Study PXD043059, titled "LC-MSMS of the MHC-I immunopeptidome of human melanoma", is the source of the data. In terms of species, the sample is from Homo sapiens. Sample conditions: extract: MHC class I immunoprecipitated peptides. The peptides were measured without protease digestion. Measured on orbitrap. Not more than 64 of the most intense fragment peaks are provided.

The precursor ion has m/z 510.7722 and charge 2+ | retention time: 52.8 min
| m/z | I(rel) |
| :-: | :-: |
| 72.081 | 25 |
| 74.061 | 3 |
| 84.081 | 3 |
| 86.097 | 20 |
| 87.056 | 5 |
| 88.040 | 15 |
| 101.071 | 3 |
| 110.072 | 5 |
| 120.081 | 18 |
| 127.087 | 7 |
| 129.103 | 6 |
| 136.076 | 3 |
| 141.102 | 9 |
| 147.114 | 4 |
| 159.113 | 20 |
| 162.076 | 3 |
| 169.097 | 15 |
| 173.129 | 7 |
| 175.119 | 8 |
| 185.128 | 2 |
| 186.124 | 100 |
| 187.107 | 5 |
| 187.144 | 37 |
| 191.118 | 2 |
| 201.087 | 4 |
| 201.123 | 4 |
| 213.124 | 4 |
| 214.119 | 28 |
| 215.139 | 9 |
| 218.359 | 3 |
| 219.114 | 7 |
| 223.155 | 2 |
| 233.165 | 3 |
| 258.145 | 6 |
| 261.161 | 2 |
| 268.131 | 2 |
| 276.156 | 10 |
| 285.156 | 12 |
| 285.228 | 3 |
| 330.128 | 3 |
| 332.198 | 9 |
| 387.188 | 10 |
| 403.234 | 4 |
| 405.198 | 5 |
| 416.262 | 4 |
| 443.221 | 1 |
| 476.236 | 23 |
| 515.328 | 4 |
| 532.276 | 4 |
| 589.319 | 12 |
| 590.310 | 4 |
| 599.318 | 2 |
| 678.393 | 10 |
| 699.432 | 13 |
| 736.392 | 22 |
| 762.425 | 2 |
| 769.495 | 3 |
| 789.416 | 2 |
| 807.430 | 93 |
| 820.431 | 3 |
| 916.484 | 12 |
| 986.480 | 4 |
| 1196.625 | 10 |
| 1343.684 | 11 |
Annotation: [(147.114, "y(1)"), (276.156, "y(2)"), (405.198, "y(3)"), (476.236, "y(4)"), (589.319, "y(5)"), (736.392, "y(6)"), (807.430, "y(7)"), (214.119, "b(2)"), (285.156, "b(3)"), (129.103, "y(1)-H2O"), (258.145, "y(2)-H2O"), (387.188, "y(3)-H2O"), (789.416, "y(7)-H2O"), (268.131, "b(3)-NH3"), (599.318, "b(6)-NH3"), (87.056, "a(1)"), (186.124, "a(2)"), (185.128, "IA internal"), (191.118, "AF-CO internal"), (201.087, "AE internal"), (219.114, "AF internal"), (233.165, "FI-CO internal"), (261.161, "FI internal"), (330.128, "AEE internal"), (332.198, "AFI internal"), (403.234, "AFIA internal"), (72.081, "Imm-V"), (84.081, "Imm-K-NH3"), (86.097, "Imm-L/I"), (120.081, "Imm-F")]
Top candidate: NVAFIAEEK
Chance of being right: 0.99
Theoretical neutral mass: 1019.5288 Da
Matched intensity: 64%
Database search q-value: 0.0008
Source protein: Asparagine synthetase domain-containing protein 1 (ASNSD1, Q9NWL6)
Species: Homo sapiens
Order not shown by the fragments: N1-V2